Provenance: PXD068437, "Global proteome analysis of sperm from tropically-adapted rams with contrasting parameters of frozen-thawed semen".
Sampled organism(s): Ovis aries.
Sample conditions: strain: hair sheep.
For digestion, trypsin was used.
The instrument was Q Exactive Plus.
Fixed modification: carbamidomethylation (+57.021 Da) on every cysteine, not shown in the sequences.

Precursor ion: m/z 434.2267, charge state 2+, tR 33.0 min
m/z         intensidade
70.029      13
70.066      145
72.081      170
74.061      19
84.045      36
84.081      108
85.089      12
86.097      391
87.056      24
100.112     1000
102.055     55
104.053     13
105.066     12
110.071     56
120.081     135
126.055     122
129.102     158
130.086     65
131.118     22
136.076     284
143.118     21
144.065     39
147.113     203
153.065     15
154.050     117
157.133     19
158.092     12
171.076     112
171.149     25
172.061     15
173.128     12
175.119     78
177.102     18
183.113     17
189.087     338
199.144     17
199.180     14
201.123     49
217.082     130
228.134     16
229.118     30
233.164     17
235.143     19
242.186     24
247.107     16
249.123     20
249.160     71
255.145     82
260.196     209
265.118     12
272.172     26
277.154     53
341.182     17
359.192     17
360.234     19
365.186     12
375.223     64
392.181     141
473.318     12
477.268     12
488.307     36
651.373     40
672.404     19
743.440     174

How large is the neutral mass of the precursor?
Using (m/z − 1.00728) × 2, the mass is 866.439 Da.

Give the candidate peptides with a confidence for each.
- SEYLDIK (very strong, 99%)

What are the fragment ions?
84.045,imm. E-H2O
84.081,imm. K-NH3
86.097,imm. L/I
102.055,imm. E
129.102,y1-H2O
130.086,y1-NH3
136.076,imm. Y
147.113,y1
189.087,a2
217.082,b2
242.186,y2-H2O
260.196,y2
375.223,y3
392.181,internal-YLD
488.307,y4
651.373,y5

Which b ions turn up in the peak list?
b2.

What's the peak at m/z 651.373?
m/z: 651.373 | Ion: y5 | Description: the last 5 residues (YLDIK), charge 1+

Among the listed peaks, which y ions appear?
y1, y2, y3, y4 and y5.